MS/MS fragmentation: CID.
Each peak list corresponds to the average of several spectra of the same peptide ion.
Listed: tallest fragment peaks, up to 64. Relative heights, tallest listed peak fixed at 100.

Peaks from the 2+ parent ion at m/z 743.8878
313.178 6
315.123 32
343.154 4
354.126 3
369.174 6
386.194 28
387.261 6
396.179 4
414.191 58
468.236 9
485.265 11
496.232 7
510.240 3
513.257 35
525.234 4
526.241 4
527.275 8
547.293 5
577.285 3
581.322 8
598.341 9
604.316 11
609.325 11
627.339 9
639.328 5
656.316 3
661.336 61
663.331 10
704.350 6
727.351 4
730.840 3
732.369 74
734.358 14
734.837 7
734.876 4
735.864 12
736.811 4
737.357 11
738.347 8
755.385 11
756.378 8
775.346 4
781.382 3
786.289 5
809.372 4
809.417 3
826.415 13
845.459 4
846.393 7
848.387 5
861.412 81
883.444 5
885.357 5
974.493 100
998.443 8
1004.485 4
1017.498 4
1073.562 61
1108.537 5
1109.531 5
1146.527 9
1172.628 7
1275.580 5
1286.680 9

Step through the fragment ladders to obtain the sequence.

The precursor at m/z 743.8878, charge 2+, has a neutral mass of 1485.761 Da.

Reading from the C-terminal end, the y series starts at water plus a proton (19.018):
y? 387.261: +368.243 = residues left unassigned
y? 547.293: +160.032 = a gap, perhaps C + G
y? 604.316: +57.023 = G
y? 661.336: +57.020 = G
y? 732.369: +71.033 = A
y? 861.412: +129.043 = E
y? 974.493: +113.081 = L/I
y? 1073.562: +99.069 = V
y? 1172.628: +99.066 = V
y? 1286.680: +114.052 = N
Taking the last y ion from MH+ leaves 200.09 = a gap, perhaps A + E

Beginning at a proton (1.007), read the b ions from the N-terminus:
b? 315.123: +314.116 = residues left unassigned
b? 414.191: +99.068 = V
b? 513.257: +99.066 = V
b? 755.385: +242.128 = a gap, perhaps E + L/I, or K + N
b? 826.415: +71.030 = A
b? 883.444: +57.029 = G

Sequence with mass gaps: {200.09}NVVLEAGG{160.032}{368.243}. L is written for L/I.

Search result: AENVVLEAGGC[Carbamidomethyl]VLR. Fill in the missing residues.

Gap 200.09 -> AE (200.080)
Gap 160.032 -> C[Carbamidomethyl] (160.031)
Gap 368.243 -> VLR (368.254)
Calculated mass 1485.761 Da; observed 1485.761 Da.

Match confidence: high, 99%
Peak assignments: y9 974.493, y8 861.412, y7 732.369, y10 1073.562, y6 661.336, b4 414.191, b5 513.257, b3 315.123, a4 386.194, b8 826.415, b7 755.385, y5 604.316, a5 485.265, b6-NH3 609.325, y12 1286.680, b7-NH3 738.347, b7 M+1 756.378, y11 1172.628, b5-NH3 496.232, y3 387.261, internal-NVV 313.178, y4 547.293, b9 883.444, internal-ENV 343.154, b4-H2O 396.179, precursor-H2O 2+ 734.876